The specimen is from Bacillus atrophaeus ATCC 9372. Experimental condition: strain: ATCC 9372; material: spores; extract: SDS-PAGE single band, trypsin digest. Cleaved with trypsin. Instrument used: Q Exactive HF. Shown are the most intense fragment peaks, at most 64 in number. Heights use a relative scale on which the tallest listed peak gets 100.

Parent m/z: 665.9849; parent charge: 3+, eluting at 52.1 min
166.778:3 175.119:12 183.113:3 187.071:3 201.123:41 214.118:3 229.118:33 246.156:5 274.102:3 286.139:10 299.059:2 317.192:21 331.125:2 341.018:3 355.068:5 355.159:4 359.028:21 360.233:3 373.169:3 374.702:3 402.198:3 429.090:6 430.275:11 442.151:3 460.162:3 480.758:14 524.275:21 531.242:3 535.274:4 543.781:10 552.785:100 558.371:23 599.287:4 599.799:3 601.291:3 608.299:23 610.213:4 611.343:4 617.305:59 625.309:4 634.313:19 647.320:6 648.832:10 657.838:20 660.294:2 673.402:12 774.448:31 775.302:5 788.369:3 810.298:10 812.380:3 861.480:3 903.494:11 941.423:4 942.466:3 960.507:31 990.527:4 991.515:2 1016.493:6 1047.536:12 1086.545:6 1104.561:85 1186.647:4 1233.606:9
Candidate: AEHDNNEPVEIHSLTYK
Match confidence: 90%
Alternatives: n/a
Mods: none
Formula: C86H130N24O31
Monoisotopic mass: 1994.9334 Da
Matched intensity: 4%
Source protein: Acylaminoacyl-peptidase (BATR1942_13940, A0ABM5M0R1)
Protein positions: 141-157
Organism: Bacillus atrophaeus
Fragment ions: 611.343 is y5, 374.702 is y6^2, 861.480 is y7, 990.527 is y8, 1186.647 is y10, 599.287 is y15^3, 810.298 is b7